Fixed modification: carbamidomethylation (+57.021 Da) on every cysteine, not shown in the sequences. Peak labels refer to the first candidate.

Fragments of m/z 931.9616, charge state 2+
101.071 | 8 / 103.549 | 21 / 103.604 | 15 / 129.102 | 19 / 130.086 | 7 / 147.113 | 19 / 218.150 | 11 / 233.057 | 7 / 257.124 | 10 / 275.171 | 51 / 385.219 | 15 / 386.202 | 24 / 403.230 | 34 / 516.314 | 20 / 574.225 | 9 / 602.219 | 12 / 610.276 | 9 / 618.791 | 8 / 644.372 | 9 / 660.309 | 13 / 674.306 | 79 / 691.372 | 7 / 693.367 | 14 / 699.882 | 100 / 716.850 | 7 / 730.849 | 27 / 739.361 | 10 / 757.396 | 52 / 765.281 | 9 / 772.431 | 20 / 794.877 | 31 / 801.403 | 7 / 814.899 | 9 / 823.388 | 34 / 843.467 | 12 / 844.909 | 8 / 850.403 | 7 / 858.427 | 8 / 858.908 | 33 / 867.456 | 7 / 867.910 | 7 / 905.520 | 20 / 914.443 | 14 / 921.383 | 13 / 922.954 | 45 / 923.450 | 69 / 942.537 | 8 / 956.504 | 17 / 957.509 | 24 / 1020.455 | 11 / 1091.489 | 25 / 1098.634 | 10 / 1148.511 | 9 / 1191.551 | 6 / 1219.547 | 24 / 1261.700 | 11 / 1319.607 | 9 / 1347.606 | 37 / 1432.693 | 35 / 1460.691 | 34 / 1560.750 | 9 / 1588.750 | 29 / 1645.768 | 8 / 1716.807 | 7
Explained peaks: y13^2 (699.882); b12^2 (674.306); p-17^2 (923.450); y14^2 (757.396); y3 (275.171); p-18^2 (922.954); b12 (1347.606); a13 (1432.693); y4 (403.230); b15^2 (823.388); b13 (1460.691); b16^2 (858.908); b14^2 (794.877); b14 (1588.750); b13^2 (730.849); b9 (1091.489); y4-17 (386.202); b11 (1219.547); y8 (772.431); y5 (516.314); y1-18 (129.102); y1 (147.113); y4-18 (385.219); b7 (921.383); y9 (843.467); b5 (602.219); y12 (1261.700); b8 (1020.455); y2 (218.150); int GAQ (257.124); y11 (1098.634); a14 (1560.750); b11^2 (610.276); b6 (765.281); a12 (1319.607); y6 (644.372); b10 (1148.511); a5 (574.225); Q immonium (101.071); y16^2 (858.427); b15 (1645.768); y10 (942.537); y1-17 (130.086); b16 (1716.807); y13-17^2 (691.372); a11 (1191.551)
Suggested sequence: FSDDHYRVAGAQIQGAK 0.99
Chemical formula: C81H123N25O26
Error: +0.8 ppm
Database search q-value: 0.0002
From protein: NAD(P) transhydrogenase, mitochondrial (NNT, Q13423)
Location: 101-117
Order not fixed by the main ion series: S2-D3

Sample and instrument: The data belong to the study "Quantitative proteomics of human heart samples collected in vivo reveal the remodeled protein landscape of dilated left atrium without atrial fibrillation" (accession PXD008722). Derived from Homo sapiens. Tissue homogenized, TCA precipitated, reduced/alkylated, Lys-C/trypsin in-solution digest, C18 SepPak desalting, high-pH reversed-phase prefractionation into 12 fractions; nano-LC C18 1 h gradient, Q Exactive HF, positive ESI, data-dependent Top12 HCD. Conditions of this sample: material: right atrium biopsy; clinical group: mitral valve regurgitation; fraction: 1. Peptides were produced with trypsin as the protease. Fragmentation was done with HCD.